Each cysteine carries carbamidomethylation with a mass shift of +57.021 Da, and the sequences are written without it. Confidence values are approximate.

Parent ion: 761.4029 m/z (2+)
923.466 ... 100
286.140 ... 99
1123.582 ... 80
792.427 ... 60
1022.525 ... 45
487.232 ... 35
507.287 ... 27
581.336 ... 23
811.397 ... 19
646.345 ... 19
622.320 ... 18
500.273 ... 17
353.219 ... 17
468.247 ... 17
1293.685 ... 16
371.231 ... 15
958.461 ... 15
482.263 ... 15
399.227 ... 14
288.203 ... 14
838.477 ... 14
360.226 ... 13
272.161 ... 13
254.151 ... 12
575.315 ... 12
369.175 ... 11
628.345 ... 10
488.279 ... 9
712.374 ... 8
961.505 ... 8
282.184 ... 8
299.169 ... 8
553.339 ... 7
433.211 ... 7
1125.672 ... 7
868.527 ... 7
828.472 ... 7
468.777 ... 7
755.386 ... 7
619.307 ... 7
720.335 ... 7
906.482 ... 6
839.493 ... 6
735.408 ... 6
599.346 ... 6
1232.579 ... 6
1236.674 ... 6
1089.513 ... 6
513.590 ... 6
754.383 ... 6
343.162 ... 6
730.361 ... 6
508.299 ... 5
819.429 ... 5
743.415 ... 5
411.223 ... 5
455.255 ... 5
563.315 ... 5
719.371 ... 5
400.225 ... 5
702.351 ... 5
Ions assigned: 360.23 y4, 507.29 y5, 622.32 y6, 735.41 y7, 792.43 y8, 923.47 y9, 1022.53 y10, 1123.58 y11, 1236.67 y12, 1293.69 y13, 286.14 b3, 399.23 b4, 500.27 b5, 599.35 b6, 482.26 b5-18, 581.34 b6-18, 712.37 b7-18, 371.23 a4, 254.15 int(GLT-18), 272.16 int(GLT), 433.21 int(GLDF)
Match: DLGLTVMGLDFGVGK
Confidence in the match: 0.99
Elemental formula: C68H112N16O21S
Mass error: +0.3 ppm
Matched intensity: 62%
Cleavages seen: 10 of 14
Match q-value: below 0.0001
Source protein: Outer membrane protein beta-barrel domain-containing protein (MXAN_5809, Q1D077)
Residues: 168-182
Measured neutral mass: 1520.791 Da
Residues whose order the peaks leave open: D1-L2, G12-K15

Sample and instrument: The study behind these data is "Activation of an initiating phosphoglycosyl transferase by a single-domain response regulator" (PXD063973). Taxonomy: Myxococcus xanthus DK 1622. Sample conditions: strain: DK1622 background; material: cells. The peptides result from digestion with trypsin. Instrument and fragmentation method: Orbitrap Exploris 480, HCD.